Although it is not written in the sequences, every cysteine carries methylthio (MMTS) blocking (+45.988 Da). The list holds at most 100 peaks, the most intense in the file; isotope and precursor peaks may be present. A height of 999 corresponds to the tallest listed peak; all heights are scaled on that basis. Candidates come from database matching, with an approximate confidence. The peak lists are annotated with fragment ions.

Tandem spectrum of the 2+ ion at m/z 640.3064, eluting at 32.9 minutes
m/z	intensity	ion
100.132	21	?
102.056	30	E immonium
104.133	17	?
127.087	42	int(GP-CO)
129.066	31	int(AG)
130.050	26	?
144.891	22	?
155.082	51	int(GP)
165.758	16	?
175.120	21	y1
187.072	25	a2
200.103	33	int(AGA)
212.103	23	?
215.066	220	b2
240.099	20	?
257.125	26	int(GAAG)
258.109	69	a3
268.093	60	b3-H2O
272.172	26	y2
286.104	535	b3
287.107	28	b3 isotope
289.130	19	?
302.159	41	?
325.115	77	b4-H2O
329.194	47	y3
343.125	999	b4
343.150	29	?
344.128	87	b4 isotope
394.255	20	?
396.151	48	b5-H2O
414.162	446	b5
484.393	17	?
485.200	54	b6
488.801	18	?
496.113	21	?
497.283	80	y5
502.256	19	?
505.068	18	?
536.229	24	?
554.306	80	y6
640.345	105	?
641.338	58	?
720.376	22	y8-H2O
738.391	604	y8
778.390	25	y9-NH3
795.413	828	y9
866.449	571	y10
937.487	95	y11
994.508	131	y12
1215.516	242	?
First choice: [Formyl]-GEAGAAGPSGPAGPR
Assignment confidence: 90%
Modifications: formylation on the N-terminus
Calculated mass: 1278.5953 Da
Precursor mass error: +2.3 ppm
Explained intensity: 87%
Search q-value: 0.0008

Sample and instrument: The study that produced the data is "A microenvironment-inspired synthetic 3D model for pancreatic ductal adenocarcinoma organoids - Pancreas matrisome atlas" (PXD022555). Material from Mus musculus was analysed. Recorded for this sample: strain: C57BL/6; material: pancreas; health: normal; extract: extracellular matrix proteins. For digestion, trypsin was used. Data were collected on Q Exactive HF-X.